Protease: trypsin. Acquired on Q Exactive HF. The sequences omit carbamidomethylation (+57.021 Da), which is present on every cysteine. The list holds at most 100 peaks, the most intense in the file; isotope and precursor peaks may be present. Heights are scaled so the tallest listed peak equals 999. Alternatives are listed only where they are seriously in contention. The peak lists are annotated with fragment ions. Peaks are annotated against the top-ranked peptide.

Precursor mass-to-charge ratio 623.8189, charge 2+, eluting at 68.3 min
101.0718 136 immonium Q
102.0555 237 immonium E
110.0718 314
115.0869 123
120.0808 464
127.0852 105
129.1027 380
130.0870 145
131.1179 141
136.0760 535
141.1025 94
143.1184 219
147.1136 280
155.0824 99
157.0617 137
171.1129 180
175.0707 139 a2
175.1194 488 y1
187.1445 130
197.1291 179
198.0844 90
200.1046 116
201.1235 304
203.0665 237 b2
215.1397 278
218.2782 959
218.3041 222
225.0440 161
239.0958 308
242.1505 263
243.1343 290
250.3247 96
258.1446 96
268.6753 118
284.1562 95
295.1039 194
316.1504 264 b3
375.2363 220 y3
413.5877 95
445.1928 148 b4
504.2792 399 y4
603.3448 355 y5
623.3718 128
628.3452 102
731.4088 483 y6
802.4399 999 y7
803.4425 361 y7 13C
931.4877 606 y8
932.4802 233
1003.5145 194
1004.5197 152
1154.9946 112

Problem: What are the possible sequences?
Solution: SDLEAQVESLR
Est. probability: 99%
Not ruled out: none